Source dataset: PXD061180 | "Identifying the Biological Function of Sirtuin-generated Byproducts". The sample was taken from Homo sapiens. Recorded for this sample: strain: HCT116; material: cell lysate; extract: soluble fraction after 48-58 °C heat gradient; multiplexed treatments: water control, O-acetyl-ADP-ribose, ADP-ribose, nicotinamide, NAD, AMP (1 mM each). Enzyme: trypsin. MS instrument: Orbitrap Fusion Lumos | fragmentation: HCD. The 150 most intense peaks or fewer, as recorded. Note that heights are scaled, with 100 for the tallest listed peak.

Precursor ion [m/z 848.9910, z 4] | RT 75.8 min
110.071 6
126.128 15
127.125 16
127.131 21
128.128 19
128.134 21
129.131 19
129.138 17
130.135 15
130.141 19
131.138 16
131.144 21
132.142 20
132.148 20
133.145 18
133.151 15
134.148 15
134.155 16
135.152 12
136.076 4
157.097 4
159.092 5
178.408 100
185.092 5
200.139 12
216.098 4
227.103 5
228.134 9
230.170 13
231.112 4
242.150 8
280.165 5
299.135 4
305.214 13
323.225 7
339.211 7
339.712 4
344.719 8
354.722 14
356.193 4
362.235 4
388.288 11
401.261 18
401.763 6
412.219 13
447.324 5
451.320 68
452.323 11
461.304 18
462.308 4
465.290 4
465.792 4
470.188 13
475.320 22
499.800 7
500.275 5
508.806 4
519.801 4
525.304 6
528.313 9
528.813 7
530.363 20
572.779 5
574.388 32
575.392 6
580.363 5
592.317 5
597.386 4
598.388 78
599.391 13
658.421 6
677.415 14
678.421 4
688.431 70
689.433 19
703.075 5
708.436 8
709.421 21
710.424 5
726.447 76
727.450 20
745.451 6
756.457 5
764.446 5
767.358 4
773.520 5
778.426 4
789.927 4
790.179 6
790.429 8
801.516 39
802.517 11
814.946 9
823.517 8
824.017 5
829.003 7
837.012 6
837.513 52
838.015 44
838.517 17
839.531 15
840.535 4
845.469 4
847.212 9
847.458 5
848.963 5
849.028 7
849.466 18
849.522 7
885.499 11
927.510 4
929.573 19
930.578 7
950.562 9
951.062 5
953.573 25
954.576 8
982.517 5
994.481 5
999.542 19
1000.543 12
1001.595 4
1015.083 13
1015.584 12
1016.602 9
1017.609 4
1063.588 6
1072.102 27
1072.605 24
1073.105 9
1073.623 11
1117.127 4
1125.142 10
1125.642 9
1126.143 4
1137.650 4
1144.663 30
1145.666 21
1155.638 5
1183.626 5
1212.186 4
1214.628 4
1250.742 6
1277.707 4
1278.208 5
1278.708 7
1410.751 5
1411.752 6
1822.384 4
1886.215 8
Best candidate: [+304.2071]-GLVNLQSGAPK[+304.2071]PEENPSLNIQFK[+304.2071] [99%]
Modifications: a TMTpro tag on the N-terminus, a TMTpro tag on K11 and a TMTpro tag on K23
Molecular formula: C134[13C]21H253N33[15N]6O44
Calculated monoisotopic mass: 3391.9285 Da
Precursor mass error: +1.9 ppm
Intensity explained: 74%
From protein: AP-3 complex subunit mu-1 (AP3M1, Q9Y2T2)
Residues: 356-378
Organism: Homo sapiens
Precursor neutral mass: 3391.935 Da
Stretches of unproven order: P10-K11, P12-E13, P16-L18
Annotation: 126.128 = tag reporter, 127.125 = tag reporter, 127.131 = tag reporter, 128.128 = tag reporter, 128.134 = tag reporter, 129.131 = tag reporter, 129.138 = tag reporter, 130.135 = tag reporter, 130.141 = tag reporter, 131.138 = tag reporter, 131.144 = tag reporter, 132.142 = tag reporter, 132.148 = tag reporter, 133.145 = tag reporter, 133.151 = tag reporter, 134.148 = tag reporter, 134.155 = tag reporter, 135.152 = tag reporter, 157.097 = int. PS-28, 185.092 = int. PS, 200.139 = int. NL-28, 216.098 = int. QS, 227.103 = int. PE, 228.134 = int. NL, 242.150 = int. LQ, 299.135 = int. NPS, 305.214 = intact tag, 356.193 = int. NLQ, 362.235 = b1, 412.219 = int. NPSL, 447.324 = a2, 451.320 = y1, 452.323 = y1 iso1, 470.188 = int. PEEN, 475.320 = b2, 525.304 = int. PSLNI, 530.363 = int. PK[+304.2071], 574.388 = b3, 575.392 = b3 iso1, 598.388 = y2, 599.391 = y2 iso1, 658.421 = int. GAPK[+304.2071], 688.431 = b4, 689.433 = b4 iso1, 708.436 = y3-18, 709.421 = y3-17, 710.424 = y3-17 iso1, 726.447 = y3, 727.450 = y3 iso1, 756.457 = int. PK[+304.2071]PE, 773.520 = a5, 801.516 = b5, 802.517 = b5 iso1, 829.003 = b11-17(2+), 837.513 = b11(2+), 838.015 = b11(2+) iso1, 838.517 = b11(2+) iso2, 839.531 = y4, 840.535 = y4 iso1, 885.499 = int. PK[+304.2071]PEE, 929.573 = b6, 930.578 = b6 iso1, 950.562 = b13(2+), 951.062 = b13(2+) iso1, 953.573 = y5, 954.576 = y5 iso1, 999.542 = int. PK[+304.2071]PEEN, 1000.543 = int. PK[+304.2071]PEEN iso1, 1015.083 = b14(2+), 1015.584 = b14(2+) iso1, 1016.602 = b7, 1017.609 = b7 iso1, 1063.588 = b15-17(2+), 1072.102 = b15(2+), 1072.605 = b15(2+) iso1, 1073.105 = b15(2+) iso2, 1073.623 = b8, 1125.142 = y14(2+), 1125.642 = y14(2+) iso1, 1126.143 = y14(2+) iso2, 1144.663 = b9, 1145.666 = b9 iso1, 1155.638 = b17-17(2+), 1250.742 = y8, 1277.707 = b19(2+), 1278.208 = b19(2+) iso1, 1278.708 = b19(2+) iso2